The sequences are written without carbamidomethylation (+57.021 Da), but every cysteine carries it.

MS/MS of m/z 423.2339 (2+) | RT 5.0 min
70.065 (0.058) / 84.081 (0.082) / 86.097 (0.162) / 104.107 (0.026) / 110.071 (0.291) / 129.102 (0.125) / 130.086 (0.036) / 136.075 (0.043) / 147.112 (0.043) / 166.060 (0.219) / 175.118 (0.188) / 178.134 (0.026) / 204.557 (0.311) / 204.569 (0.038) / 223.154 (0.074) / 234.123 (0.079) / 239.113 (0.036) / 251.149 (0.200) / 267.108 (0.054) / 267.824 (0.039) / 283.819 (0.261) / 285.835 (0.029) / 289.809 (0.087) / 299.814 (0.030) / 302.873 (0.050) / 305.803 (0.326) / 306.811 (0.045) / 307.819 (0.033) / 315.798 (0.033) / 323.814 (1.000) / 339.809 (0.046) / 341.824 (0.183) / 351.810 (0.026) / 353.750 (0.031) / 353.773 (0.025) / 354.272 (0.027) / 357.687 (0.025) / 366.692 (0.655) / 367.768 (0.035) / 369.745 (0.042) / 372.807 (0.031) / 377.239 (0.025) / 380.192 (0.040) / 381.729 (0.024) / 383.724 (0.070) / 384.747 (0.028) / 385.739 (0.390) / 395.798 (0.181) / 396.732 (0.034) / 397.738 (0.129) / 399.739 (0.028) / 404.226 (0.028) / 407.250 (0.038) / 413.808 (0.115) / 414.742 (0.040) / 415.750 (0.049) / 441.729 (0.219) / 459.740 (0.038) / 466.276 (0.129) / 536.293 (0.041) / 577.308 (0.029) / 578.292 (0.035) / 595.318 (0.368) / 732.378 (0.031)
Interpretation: LHSVSFR, probability 75%; else other, probability 25%
Peak assignments: L/I immonium at 86.097; H immonium at 110.071; y1 at 175.118; a2 at 223.154; b2 at 251.149; y6-18^2+ at 357.687; y6^2+ at 366.692; y5-18 at 577.308; y5-17 at 578.292; y5 at 595.318; y6 at 732.378

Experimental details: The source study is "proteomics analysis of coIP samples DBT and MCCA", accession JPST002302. Species: Mus musculus. Experimental condition: treatment: anti-DBT antibody pull-down. Proteolysis was carried out with trypsin. Spectra from Q Exactive, fragmentation method HCD.